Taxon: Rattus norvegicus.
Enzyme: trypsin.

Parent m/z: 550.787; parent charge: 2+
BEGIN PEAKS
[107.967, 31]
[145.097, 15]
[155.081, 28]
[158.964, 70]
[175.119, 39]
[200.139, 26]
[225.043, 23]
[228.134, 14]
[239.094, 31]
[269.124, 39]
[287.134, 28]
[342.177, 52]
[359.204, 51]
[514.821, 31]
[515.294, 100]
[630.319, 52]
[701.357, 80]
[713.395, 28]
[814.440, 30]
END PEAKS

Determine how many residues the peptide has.
The peptide is 11 residues long.

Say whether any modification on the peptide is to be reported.
No reportable modification.

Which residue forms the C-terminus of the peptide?
Arginine, written R.

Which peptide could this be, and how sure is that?
ATNLADGVPSR
Probability: 99%

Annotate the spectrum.
y1 = 175.119, y3 = 359.204, y5 = 515.294, y6 = 630.319, y7 = 701.357, y8 = 814.440, b3 = 287.134, y3-17 = 342.177, b2-18 = 155.081, b3-18 = 269.124, a2 = 145.097, int. NL-28 = 200.139, int. NL = 228.134

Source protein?
RCG47024 (rCG_47024, A6KUG9), residues 73 to 83; the same sequence is also encoded elsewhere (other genes: 2).

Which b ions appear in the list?
b3.

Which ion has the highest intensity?
m/z 515.294 corresponds to y5, i.e. the last 5 residues (GVPSR), charge 1+.

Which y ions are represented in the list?
y1, y3, y5, y6, y7 and y8.